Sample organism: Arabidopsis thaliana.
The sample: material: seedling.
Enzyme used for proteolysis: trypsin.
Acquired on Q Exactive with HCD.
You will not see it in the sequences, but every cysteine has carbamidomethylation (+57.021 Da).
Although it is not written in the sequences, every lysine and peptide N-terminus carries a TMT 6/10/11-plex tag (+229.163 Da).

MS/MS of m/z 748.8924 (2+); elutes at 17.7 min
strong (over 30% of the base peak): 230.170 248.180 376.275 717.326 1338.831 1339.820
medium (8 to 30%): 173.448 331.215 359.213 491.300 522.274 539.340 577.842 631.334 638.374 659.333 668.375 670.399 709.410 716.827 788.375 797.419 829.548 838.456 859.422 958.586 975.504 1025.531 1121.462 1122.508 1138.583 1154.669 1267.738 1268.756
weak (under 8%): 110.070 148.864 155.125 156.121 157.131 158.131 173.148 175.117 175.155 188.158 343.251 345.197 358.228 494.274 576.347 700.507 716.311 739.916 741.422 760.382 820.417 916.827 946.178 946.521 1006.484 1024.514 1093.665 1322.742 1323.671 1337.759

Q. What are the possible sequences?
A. EYHEAFDK (99%)

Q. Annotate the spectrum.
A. 230.170 (whole tag), 376.275 (y1), 359.213 (b1), 709.410 (y4), 788.375 (b4), 522.274 (b2), 1138.583 (y7), 838.456 (y5), 975.504 (y6), 659.333 (b3), 638.374 (y3), 859.422 (b5), 631.334 (a3), 331.215 (a1), 491.300 (y2), 1006.484 (b6), 110.070 (imm H), 494.274 (a2), 760.382 (a4)

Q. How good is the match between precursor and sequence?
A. The m/z calculates to 748.8929, so the error is -0.7 ppm.